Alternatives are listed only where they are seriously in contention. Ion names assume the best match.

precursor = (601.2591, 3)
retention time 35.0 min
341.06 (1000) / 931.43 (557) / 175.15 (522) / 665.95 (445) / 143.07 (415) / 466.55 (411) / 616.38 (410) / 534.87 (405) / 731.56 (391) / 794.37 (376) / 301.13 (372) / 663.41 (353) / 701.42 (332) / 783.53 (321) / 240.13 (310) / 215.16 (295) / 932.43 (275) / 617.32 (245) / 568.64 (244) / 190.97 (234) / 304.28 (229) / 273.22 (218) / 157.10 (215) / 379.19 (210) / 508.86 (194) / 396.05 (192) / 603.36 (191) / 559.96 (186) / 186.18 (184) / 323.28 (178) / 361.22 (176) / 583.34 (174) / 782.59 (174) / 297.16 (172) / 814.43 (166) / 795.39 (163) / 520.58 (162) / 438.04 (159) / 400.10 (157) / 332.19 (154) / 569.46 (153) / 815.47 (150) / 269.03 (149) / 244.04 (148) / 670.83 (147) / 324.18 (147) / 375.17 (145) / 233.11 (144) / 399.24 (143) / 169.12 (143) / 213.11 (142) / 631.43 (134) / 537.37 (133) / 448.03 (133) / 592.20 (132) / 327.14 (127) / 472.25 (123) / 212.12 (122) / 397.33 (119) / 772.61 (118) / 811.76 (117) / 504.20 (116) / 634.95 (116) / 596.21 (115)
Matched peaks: 175.15: y1, 304.28: y2, 663.41: y5, 332.19: y5++, 794.37: y6, 931.43: y7, 466.55: y7++, 534.87: y8++, 616.38: y9++, 665.95: y10++, 731.56: y11++, 240.13: b2, 341.06: b3, 472.25: b4, 814.43: b13++, 157.10: y1-H2O, 212.12: a2, 795.39: y6 iso1, 932.43: y7 iso1
Best match: [-17.0265]-QQTMVYHHMTEEER
Posterior probability: 0.99
Modifications: cyclisation to pyroglutamate on the N-terminus | Molecular formula: C75H112N22O26S2 | Theoretical neutral mass: 1800.7560 Da | Intensity explained: 45% | Bond coverage: 10 of 13 | Protein match: Protein ITPRID2 (ITPRID2, P28290) | Order taken from the database: Q1-Q2, T10-E12

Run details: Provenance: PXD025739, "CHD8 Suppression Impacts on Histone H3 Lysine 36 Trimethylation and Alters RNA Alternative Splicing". Biological source: Homo sapiens. Sample details: strain: iPSC-derived neural progenitor line GM8330-8; material: nuclear fraction; treatment: CHD8 immunoprecipitation (antibody NB100-60418, C-terminal); extract: co-immunoprecipitate, in-gel trypsin digest. Digestion: trypsin. Acquisition details: instrument Orbitrap Fusion, fragmentation HCD. Fragment m/z values are accurate only to about 0.5.